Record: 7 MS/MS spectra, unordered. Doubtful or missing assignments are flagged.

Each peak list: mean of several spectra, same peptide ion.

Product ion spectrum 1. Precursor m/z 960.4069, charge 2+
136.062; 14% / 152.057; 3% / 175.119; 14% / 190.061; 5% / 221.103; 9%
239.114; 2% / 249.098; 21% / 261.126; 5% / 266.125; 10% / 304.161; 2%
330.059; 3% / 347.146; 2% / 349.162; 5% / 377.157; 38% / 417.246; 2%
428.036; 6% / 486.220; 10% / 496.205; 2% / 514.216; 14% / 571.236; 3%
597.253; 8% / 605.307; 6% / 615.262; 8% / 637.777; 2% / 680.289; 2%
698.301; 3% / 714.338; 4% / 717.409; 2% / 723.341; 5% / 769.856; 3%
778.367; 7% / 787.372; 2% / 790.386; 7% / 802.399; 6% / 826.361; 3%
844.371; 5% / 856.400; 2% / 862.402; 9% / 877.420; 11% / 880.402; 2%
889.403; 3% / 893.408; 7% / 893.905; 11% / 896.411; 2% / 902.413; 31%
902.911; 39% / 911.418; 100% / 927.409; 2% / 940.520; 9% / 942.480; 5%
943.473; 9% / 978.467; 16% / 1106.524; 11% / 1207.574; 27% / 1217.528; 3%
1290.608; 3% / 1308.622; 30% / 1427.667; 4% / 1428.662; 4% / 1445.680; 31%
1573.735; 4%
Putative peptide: [Acetyl]-S[Phospho]HQHTTQTSGQGMLER (99%)
Assignments: {"175.119": "y1+", "221.103": "HT-H2O internal", "239.114": "HT internal", "249.098": "b2-H3PO4+", "266.125": "HQ internal", "304.161": "y2+", "377.157": "b3-H3PO4+", "417.246": "y3+", "514.216": "b4-H3PO4+", "605.307": "y5+", "615.262": "b5-H3PO4+", "637.777": "b12-H3PO4++", "714.338": "y13-H2O++", "723.341": "y13++", "778.367": "y14-H2O++", "787.372": "y14++", "790.386": "y7+", "844.371": "b7-H3PO4+", "877.420": "y8+", "911.418": "prec-H3PO4++", "978.467": "y9+", "1106.524": "y10+", "1207.574": "y11+", "1217.528": "b11-H3PO4+", "1290.608": "y12-H2O+", "1308.622": "y12+", "1427.667": "y13-H2O+", "1428.662": "y13-NH3+", "1445.680": "y13+", "1573.735": "y14+"}

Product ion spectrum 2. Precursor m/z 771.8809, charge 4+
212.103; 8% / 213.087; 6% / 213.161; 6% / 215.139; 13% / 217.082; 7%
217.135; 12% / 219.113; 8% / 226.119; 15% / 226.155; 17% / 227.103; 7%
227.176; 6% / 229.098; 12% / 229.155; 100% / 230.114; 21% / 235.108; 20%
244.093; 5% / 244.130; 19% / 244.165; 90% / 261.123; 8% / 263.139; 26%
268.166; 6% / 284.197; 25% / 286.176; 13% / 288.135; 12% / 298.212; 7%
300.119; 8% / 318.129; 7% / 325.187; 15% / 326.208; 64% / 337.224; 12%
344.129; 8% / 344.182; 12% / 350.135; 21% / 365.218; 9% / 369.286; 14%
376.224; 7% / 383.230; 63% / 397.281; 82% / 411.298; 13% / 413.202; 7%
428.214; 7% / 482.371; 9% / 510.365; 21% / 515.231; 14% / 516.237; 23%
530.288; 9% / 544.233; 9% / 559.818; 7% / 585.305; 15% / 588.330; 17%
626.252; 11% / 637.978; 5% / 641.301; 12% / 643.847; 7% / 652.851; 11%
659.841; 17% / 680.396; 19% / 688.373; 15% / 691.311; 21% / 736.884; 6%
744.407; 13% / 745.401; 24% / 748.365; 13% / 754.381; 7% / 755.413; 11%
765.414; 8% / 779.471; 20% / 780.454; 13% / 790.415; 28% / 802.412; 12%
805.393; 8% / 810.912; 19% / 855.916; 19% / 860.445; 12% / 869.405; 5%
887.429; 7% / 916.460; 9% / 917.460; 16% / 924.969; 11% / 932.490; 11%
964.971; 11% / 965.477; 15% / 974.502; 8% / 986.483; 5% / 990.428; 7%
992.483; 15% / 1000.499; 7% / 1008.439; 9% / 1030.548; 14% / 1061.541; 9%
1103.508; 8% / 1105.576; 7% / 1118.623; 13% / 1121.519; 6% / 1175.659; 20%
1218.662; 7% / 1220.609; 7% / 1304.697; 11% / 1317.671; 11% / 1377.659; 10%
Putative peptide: SFDPMISETLVEVM[Oxidation]NAEGPQLHTNAIPK (80%); or SFDPM[Oxidation]ISETLVEVMNAEGPQLHTNAIPK (10%)
The site of the modification is ambiguous.
Assignments, taking the likeliest candidate: {"226.155": "y2-H2O+", "235.108": "b2+", "244.165": "y2+", "300.119": "SET-H2O internal", "318.129": "SET internal", "344.129": "DPM internal", "344.182": "ETL internal", "350.135": "b3+", "559.818": "y10++", "588.330": "y11++", "643.847": "y12-H2O++", "652.851": "y12++", "688.373": "y13++", "691.311": "b6+", "736.884": "y14-NH3++", "745.401": "y14++", "990.428": "b9-H2O+", "1008.439": "b9+", "1103.508": "b10-H2O+", "1118.623": "y10+", "1121.519": "b10+", "1175.659": "y11+", "1304.697": "y12+"}

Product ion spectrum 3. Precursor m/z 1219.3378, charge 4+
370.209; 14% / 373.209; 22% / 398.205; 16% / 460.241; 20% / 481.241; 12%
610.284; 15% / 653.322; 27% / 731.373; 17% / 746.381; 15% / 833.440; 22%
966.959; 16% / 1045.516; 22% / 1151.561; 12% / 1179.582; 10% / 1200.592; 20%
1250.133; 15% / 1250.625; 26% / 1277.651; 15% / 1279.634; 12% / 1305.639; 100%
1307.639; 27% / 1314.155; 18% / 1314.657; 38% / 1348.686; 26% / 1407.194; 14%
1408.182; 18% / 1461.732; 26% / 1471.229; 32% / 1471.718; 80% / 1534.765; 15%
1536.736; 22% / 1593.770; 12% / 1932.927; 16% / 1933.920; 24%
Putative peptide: RISNSTSPTSFVAWGGGAGTTHLN[Deamidated]VQWQPSGGVTEPGSSGSPIYSPEK (85%)
Assignments: {"373.209": "y3+", "398.205": "PSGGV internal", "460.241": "y4+", "653.322": "y13++", "746.381": "b7+", "833.440": "y7+", "966.959": "y20++", "1151.561": "y11+", "1250.625": "b25++", "1277.651": "b12+", "1305.639": "y13+", "1314.657": "b26++", "1348.686": "b13+", "1471.718": "b28++", "1534.765": "b14+", "1932.927": "y20+", "1933.920": "y20+ isotope"}

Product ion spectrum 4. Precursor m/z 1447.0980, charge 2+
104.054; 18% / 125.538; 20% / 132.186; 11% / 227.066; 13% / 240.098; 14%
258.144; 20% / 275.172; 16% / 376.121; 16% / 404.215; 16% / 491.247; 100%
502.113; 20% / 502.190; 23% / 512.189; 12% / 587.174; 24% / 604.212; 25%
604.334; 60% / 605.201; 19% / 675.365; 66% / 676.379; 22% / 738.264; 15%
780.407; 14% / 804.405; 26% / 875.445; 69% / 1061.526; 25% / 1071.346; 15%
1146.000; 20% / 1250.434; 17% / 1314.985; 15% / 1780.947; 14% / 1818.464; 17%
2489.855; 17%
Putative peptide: [Acetyl]-SDMNNPADDNNGAMDDLWAEALSEQK (90%)
Assignments: {"104.054": "imm(M)", "227.066": "b2-H2O+", "258.144": "y2-NH3+", "275.172": "y2+", "376.121": "b3+", "404.215": "y3+", "491.247": "y4+", "587.174": "b5-NH3+", "604.212": "b5+", "604.334": "y5+", "675.365": "y6+", "676.379": "y6+ isotope", "804.405": "y7+", "875.445": "y8+", "1061.526": "y9+"}

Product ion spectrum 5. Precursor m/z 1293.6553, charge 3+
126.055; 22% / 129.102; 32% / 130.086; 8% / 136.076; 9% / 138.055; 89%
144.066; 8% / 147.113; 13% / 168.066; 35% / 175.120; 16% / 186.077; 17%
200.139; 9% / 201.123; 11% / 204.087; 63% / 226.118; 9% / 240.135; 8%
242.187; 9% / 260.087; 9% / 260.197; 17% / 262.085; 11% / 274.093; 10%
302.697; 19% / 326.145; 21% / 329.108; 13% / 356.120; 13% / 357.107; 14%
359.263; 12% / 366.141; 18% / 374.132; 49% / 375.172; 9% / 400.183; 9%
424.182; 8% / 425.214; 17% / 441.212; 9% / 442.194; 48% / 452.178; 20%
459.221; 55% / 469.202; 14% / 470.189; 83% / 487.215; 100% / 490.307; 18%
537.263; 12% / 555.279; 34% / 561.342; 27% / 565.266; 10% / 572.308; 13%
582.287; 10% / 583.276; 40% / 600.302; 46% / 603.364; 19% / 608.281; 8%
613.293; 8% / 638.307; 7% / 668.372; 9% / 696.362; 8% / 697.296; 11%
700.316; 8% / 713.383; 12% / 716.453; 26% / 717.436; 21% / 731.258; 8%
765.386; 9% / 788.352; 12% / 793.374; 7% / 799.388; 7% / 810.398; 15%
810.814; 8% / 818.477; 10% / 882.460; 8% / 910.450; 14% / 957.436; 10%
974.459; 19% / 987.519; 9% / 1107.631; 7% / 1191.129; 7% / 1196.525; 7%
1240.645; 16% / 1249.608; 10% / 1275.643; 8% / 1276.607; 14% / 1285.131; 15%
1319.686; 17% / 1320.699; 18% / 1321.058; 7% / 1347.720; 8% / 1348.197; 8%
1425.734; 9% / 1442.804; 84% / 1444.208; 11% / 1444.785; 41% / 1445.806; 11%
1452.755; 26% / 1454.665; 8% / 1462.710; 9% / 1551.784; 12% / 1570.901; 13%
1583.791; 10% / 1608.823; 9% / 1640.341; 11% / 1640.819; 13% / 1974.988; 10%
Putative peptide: SGDNIILNM[Oxidation]PNN[Deamidated]VTFDSSSATLKPAGANTLTGVAMVLK (55%); or SGDNIILNM[Oxidation]PN[Deamidated]NVTFDSSSATLKPAGANTLTGVAMVLK (20%); or SGDNIILN[Deamidated]M[Oxidation]PNNVTFDSSSATLKPAGANTLTGVAMVLK (10%)
The site of the modification is ambiguous.
Assignments, taking the likeliest candidate: {"129.102": "y1-H2O+", "130.086": "y1-NH3+", "147.113": "y1+", "201.123": "VT internal", "226.118": "PAG internal", "242.187": "y2-H2O+", "260.087": "b3+", "260.197": "y2+", "262.085": "NM[Oxidation] internal", "356.120": "b4-H2O+", "357.107": "b4-NH3+", "359.263": "y3+", "374.132": "b4+", "375.172": "LNM[Oxidation] internal", "400.183": "GDNI internal", "459.221": "a5+", "469.202": "b5-H2O+", "470.189": "b5-NH3+", "487.215": "b5+", "490.307": "y4+", "561.342": "y5+", "572.308": "a6+", "582.287": "b6-H2O+", "583.276": "b6-NH3+", "600.302": "b6+", "696.362": "b7-NH3+", "713.383": "b7+", "717.436": "y7+", "810.398": "b8-NH3+", "818.477": "y8+", "957.436": "b9-NH3+", "974.459": "b9+", "1240.645": "y25++", "1347.720": "y27++", "1442.804": "y15+", "1551.784": "y31-CH4SO++", "1570.901": "y16+", "1583.791": "y31++", "1640.341": "y32++", "1640.819": "y32++ isotope"}

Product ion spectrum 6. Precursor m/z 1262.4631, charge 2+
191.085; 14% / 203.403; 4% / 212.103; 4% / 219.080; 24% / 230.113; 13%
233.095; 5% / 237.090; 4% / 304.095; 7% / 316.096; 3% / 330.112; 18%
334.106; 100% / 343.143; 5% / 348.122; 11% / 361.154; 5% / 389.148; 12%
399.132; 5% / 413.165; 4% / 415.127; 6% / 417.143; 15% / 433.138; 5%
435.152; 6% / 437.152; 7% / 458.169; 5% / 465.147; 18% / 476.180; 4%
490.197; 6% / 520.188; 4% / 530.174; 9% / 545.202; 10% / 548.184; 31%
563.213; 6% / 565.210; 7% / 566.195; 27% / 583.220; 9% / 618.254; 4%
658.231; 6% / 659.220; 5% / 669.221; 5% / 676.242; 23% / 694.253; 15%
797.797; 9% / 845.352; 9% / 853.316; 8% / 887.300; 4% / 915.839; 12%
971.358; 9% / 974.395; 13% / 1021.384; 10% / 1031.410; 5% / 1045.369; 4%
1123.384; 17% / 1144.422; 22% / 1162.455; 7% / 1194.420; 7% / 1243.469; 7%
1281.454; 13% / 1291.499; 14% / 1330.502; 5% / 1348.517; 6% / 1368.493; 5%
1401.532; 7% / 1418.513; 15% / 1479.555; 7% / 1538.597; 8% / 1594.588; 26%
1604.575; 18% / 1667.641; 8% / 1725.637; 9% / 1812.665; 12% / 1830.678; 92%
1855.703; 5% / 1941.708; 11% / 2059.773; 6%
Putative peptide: SMDMTQPEGEHSAHEGMEGMDMS (99%)
Assignments: {"191.085": "a2+", "212.103": "TQ-H2O internal", "219.080": "b2+", "230.113": "TQ internal", "233.095": "MT internal", "237.090": "y2+", "304.095": "GMD internal", "316.096": "b3-H2O+", "330.112": "DMT-H2O internal", "334.106": "b3+", "343.143": "MTQ-H2O internal", "348.122": "DMT internal", "361.154": "MTQ internal", "413.165": "PEGE internal", "433.138": "EGMD internal", "437.152": "a4+", "465.147": "b4+", "476.180": "DMTQ internal", "548.184": "b5-H2O+", "566.195": "b5+", "669.221": "y6+", "676.242": "b6-H2O+", "694.253": "b6+", "915.839": "y17++", "971.358": "y18-NH3++", "1021.384": "b19++", "1123.384": "y10+", "1144.422": "b21++", "1194.420": "y11+", "1243.469": "b11+", "1281.454": "y12+", "1330.502": "b12+", "1401.532": "b13+", "1418.513": "y13+", "1538.597": "b14+", "1604.575": "y15+", "1667.641": "b15+", "1812.665": "y17-H2O+", "1830.678": "y17+", "1855.703": "b17+", "1941.708": "y18-NH3+", "2059.773": "y19+"}

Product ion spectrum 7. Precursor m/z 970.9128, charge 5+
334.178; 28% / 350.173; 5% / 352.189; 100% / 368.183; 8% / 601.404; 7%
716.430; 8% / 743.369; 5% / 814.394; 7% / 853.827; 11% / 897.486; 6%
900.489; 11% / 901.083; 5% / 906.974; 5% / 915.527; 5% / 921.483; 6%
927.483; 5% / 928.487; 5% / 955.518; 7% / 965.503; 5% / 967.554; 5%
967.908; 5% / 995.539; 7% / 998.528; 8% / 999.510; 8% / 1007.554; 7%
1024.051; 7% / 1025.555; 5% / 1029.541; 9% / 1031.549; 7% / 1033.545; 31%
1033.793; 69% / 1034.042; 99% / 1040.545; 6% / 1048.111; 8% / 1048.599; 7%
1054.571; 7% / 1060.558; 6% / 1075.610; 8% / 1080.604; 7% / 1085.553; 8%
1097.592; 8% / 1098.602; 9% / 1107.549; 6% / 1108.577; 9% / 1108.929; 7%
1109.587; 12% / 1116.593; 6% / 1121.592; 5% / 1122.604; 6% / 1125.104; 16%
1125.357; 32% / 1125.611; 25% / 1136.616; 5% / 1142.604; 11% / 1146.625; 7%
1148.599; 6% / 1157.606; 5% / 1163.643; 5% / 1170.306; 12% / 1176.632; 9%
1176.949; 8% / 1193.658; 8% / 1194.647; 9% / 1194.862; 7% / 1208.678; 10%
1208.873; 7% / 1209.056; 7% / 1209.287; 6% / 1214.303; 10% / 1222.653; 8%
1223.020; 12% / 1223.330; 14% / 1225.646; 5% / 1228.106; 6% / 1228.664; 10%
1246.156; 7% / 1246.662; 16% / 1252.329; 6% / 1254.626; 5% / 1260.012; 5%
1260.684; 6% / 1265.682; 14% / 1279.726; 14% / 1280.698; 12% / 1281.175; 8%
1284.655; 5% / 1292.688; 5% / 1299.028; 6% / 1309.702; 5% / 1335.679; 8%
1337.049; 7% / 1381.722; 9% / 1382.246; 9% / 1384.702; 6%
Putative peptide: SLDDAQIALAVINTTYASQIGLTPAKDGIFVEDKESPYVN[Deamidated]LIVTR (90%)
Assignments: {"601.404": "y5+", "716.430": "y6+", "743.369": "b7+", "814.394": "b8+", "921.483": "y25+++", "927.483": "b9+", "928.487": "b9+ isotope", "955.518": "y16++", "998.528": "b10+", "1031.549": "y18-H2O++", "1040.545": "y18++", "1054.571": "y29+++", "1075.610": "y9+", "1097.592": "b11+", "1098.602": "b11+ isotope", "1108.929": "y30+++", "1142.604": "y31+++", "1193.658": "b12-NH3+", "1194.647": "b12-NH3+ isotope", "1214.303": "y33+++", "1246.156": "y22++", "1246.662": "y22++ isotope", "1381.722": "y25++", "1382.246": "y25++ isotope"}

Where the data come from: Species: Escherichia coli. Fragmentation used: HCD.